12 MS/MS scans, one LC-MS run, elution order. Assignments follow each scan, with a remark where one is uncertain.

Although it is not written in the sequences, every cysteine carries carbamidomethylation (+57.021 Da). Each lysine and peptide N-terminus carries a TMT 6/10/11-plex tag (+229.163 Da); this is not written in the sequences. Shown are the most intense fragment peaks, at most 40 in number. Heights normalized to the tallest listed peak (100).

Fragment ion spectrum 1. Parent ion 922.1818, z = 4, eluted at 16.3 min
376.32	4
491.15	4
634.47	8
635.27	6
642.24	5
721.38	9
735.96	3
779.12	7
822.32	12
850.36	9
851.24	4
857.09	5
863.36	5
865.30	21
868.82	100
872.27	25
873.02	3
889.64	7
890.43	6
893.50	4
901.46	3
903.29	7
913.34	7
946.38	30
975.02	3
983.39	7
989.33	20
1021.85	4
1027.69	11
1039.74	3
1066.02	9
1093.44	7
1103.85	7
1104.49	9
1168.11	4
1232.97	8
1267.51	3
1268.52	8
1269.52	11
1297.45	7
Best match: KKEEEEDEEDEQEEENEEDDDK (0.98)
Peak assignments:
ion	m/z
y1+	376.32
y2+	491.15
y4+	721.38
b14+++	822.32
y5+	850.36
y5+ M+1	851.24
b15+++	865.30
b17+++	946.38
b10++	975.02
b18+++	989.33
b19+++	1027.69
b11++	1039.74
b20+++	1066.02
y7+	1093.44
y16-H2O++ or b21+++	1104.49
b13++	1168.11

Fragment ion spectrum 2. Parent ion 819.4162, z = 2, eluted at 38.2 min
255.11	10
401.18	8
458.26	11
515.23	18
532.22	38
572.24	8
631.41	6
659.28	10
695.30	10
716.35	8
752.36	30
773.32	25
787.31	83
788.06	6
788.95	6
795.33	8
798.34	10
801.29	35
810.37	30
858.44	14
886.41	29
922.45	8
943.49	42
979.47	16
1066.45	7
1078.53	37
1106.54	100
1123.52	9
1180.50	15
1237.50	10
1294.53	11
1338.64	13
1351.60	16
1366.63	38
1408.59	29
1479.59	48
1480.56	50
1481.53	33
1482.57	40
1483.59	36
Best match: GGGGGGSGGIGYPYPR (0.99)
Peak assignments:
ion	m/z
y2-NH3+	255.11
b3+	401.18
b4+	458.26
b5+	515.23
y4+	532.22
b6+	572.24
a7+	631.41
b7+	659.28
y5+	695.30
b8+	716.35
y6+	752.36
b9+	773.32
prec-H2O++	810.37
a10+	858.44
b10+	886.41
y8+	922.45
b11+	943.49
y9+	979.47
y10+	1066.45
b12+	1106.54
y11+	1123.52
y12+	1180.50
y13+	1237.50
y14+	1294.53
a14+	1338.64
y15+	1351.60
b14+	1366.63

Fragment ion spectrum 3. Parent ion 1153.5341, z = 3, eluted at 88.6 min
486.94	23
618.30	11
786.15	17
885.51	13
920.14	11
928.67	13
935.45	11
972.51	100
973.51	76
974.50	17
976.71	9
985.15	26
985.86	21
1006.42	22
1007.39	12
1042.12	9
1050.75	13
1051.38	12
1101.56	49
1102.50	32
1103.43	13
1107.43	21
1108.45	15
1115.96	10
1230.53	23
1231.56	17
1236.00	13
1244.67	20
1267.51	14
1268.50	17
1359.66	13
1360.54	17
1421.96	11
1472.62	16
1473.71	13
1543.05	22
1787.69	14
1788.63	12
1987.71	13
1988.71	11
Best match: SISCEEATCSDTSESILEEEPQENQK (0.90)
Peak assignments:
ion	m/z
y6++	486.94
y3+	618.30
b6+	935.45
y6+	972.51
y6+ M+1	973.51
b16-H2O++	985.15
b7+	1006.42
b7+ M+1	1007.39
b17++	1050.75
y7+	1101.56
y7+ M+1	1102.50
b8+	1107.43
b8+ M+1	1108.45
y8+	1230.53
y8+ M+1	1231.56
b9+	1267.51
y9+	1359.66
y10+	1472.62
y10+ M+1	1473.71

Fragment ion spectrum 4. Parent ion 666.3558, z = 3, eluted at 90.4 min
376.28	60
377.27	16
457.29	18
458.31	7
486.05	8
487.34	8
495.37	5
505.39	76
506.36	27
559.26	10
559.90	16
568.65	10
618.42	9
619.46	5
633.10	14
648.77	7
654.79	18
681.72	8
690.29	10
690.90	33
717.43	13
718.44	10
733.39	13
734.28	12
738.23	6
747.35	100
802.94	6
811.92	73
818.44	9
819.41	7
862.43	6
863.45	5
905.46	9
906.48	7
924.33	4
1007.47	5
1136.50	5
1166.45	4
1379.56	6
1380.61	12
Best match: NLPYTSTEEDLEK (0.99)
Peak assignments:
ion	m/z
y1+	376.28
y1+ M+1	377.27
b2+	457.29
b2+ M+1	458.31
y2-H2O+ or y6-H2O++	487.34
y2+	505.39
y2+ M+1	506.36
b8-H2O++	559.26
b8++	568.65
y3+	618.42
y3+ M+1	619.46
b9++	633.10
b10++	690.29
b4+	717.43
y4+	733.39
b11++	747.35
b5+	818.44
y5+	862.43
b6+	905.46
b10+	1379.56

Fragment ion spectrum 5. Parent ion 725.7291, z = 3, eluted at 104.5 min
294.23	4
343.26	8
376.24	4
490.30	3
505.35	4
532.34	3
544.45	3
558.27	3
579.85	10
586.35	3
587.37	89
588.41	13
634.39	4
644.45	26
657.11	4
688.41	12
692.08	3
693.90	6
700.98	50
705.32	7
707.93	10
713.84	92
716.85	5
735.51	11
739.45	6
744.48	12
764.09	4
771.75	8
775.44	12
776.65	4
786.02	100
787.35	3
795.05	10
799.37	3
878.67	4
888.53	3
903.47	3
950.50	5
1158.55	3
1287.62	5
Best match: LPPYSAGDGAELSTPGGK (0.99)
Peak assignments:
ion	m/z
y4++	294.23
b1+	343.26
y1+	376.24
y3+	490.30
b9++	544.45
b10++	579.85
y4+	587.37
y4+ M+1	588.41
b11++	644.45
y5+	688.41
b12-H2O++	692.08
b12++	700.98
b13-H2O++	735.51
b13++	744.48
y6+	775.44
b14-H2O++	786.02
b5+	787.35
b14++	795.05
y7+	888.53
b10+	1158.55
b11+	1287.62

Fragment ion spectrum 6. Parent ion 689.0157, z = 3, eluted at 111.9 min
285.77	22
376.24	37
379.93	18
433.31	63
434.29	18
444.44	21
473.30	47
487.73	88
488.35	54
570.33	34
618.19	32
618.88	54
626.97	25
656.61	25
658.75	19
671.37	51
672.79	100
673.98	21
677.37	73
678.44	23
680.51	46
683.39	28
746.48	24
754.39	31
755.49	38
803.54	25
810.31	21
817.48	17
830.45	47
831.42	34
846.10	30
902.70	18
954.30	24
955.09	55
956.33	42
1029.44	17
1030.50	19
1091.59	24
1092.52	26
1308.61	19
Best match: MVYMFQYDSTHGK (0.99)
Peak assignments:
ion	m/z
y3++	285.77
y1+	376.24
y5++	379.93
y2+	433.31
y2+ M+1	434.29
y3+	570.33
y9++	656.61
y4+	671.37
b4+	754.39
y11++	803.54
b6+	1029.44

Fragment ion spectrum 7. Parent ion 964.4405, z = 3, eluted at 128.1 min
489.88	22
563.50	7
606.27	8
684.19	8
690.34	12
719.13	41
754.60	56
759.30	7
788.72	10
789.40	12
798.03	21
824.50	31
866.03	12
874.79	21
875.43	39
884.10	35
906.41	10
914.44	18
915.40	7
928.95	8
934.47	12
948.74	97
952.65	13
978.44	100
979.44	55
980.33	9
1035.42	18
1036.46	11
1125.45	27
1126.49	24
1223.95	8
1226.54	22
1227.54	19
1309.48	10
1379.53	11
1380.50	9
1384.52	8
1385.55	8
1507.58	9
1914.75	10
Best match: ADDLDFETGDAGASATFPM[Oxidation]QCSALR (0.90)
Peak assignments:
ion	m/z
y8++	489.88
y9++	563.50
y5+	606.27
b11++	690.34
b12++	719.13
b13++	754.60
b5+	759.30
b14-H2O++	788.72
b14++	798.03
b15-H2O++	824.50
b16-H2O++	874.79
b16++	884.10
b6+	906.41
y18++	928.95
b17-H2O++	948.74
y8+	978.44
y8+ M+1	979.44
b7+	1035.42
b7+ M+1	1036.46
y9+	1125.45
y9+ M+1	1126.49
b21++	1223.95
y10+	1226.54
y10+ M+1	1227.54
b11+	1379.53
b11+ M+1	1380.50
y12+	1384.52
y12+ M+1	1385.55
b13+	1507.58

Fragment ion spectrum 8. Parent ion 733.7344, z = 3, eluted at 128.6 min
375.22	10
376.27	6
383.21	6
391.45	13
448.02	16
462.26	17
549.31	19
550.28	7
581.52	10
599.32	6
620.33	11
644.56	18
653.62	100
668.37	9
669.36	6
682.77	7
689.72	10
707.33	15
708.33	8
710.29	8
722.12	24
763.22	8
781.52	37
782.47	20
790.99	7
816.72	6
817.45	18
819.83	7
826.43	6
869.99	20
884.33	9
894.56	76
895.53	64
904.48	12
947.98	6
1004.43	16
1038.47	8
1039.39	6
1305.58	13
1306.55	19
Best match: VQGPGILPGLDSESASSSIR (0.90)
Peak assignments:
ion	m/z
y3+	375.22
b6++	391.45
b7++	448.02
y4+	462.26
y5+	549.31
y5+ M+1	550.28
b10++	581.52
y6+	620.33
y13++	653.62
b5+	668.37
y7+	707.33
y7+ M+1	708.33
y14++	710.29
b6+ or b14-H2O++	781.52
b15++	826.43
b7+	894.56
y10+	1038.47
y10+ M+1	1039.39
y13+	1305.58

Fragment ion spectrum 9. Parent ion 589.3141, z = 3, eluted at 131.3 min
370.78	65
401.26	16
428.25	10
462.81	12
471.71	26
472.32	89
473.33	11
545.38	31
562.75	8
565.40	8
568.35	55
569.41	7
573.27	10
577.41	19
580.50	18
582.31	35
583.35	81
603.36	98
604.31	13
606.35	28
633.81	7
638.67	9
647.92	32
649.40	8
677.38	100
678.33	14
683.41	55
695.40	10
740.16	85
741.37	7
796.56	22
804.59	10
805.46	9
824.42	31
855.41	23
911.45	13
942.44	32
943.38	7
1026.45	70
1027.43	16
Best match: FTAGAFSDHMALLR (0.99)
Peak assignments:
ion	m/z
y6++	370.78
y3+	401.26
y7++	428.25
y8-H2O++	462.81
y8++	471.71
y4+	472.32
y4+ M+1	473.33
y9++	545.38
b9-H2O++	573.27
b9++	582.31
prec-H2O+++	583.35
y5+	603.36
y5+ M+1	604.31
b4+	606.35
b10++	647.92
a5+	649.40
b5+	677.38
b5+ M+1	678.33
b11++	683.41
y13++	695.40
b12++	740.16
b13++	796.56
b6+	824.42
y7+	855.41
b7+	911.45
y8+	942.44
y8+ M+1	943.38
b8+	1026.45
b8+ M+1	1027.43

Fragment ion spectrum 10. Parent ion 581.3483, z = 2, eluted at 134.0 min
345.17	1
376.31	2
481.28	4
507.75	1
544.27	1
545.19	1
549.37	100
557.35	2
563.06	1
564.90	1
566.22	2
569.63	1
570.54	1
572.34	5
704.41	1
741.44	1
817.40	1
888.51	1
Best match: DIVALM[Oxidation]VR (0.90)
Peak assignments:
ion	m/z
prec-H2O++	572.34
b5+	741.44
b6+	888.51

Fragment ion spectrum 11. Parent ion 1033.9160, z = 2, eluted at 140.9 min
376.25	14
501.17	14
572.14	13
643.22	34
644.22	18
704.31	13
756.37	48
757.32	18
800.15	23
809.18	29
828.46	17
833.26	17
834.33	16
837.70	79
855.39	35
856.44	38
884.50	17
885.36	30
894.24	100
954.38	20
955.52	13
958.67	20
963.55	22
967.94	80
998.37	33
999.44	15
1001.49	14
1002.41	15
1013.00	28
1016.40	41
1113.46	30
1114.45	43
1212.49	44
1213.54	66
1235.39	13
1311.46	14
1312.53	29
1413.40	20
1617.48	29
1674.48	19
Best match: EESEESDDDM[Oxidation]GFGLFD (0.60); else none of these (0.40)
Peak assignments:
ion	m/z
y3-H2O+	376.25
b4+	704.31
b5+	833.26

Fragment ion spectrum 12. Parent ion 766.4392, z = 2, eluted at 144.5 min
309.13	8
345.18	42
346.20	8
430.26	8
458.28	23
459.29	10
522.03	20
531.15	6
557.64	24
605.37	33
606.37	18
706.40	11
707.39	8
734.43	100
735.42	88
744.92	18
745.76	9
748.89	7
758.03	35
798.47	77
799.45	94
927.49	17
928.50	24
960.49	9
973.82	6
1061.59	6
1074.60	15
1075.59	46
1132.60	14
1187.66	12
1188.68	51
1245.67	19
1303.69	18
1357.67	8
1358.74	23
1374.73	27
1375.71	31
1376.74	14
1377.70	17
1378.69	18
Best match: DLFEPQTALLR (0.99)
Peak assignments:
ion	m/z
b1+	345.18
a2+	430.26
b2+	458.28
b3+	605.37
a4+	706.40
b4+	734.43
y7+	798.47
y8+	927.49
y9+	1074.60
y10+	1187.66
b10+	1357.67

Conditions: Origin (species): Homo sapiens. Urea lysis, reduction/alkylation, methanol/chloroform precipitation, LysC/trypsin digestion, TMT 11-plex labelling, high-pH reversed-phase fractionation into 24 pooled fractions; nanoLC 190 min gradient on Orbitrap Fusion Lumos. Conditions of this sample: run type: fraction series; strain: Jurkat; material: cells; health: T-cell acute lymphoblastic leukemia cell line; time: 4 hours; tmt channels: vehicle (DMSO) x3, ALV1 1 µM, ALV2 1 µM; fraction: 1. The enzyme used for digestion was trypsin. Spectra were acquired by CID fragmentation; the instrument was Orbitrap Fusion Lumos. Fragment m/z values are accurate only to about 0.5.